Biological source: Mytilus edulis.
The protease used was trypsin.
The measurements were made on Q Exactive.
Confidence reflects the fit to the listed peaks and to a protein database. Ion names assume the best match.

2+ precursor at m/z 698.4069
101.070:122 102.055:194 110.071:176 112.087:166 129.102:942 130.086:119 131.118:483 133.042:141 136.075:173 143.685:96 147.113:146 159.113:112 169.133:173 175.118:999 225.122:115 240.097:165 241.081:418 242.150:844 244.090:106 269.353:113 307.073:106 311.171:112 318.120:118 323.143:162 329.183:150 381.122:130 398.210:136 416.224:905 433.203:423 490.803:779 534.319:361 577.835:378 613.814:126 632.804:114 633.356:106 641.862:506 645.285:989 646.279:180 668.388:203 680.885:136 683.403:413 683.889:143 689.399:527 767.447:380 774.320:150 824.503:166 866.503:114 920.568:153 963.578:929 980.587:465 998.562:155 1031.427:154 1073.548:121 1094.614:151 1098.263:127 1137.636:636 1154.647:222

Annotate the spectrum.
{"175.12": "y_1 +R", "416.22": "y_4 +PGS", "534.32": "y_10^2", "577.84": "y_11^2 +S", "641.86": "y_12^2 +Q", "242.15": "b_2 +LQ", "329.18": "b_3 +S", "980.59": "b_9", "490.80": "b_9^2", "668.39": "y_6-NH3", "767.45": "y_7-NH3", "1137.64": "y_11-NH3", "633.36": "y_12-NH3^2", "225.12": "b_2-NH3", "311.17": "b_3-H2O", "689.40": "prec-H2O^2", "101.07": "imm. Q", "112.09": "imm. R-NH3"}

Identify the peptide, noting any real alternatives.
LQSSPVVIRPGSR
Certainty: 99%

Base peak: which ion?
At m/z 175.118: y_1, corresponding to the last residue (R), charge 1+.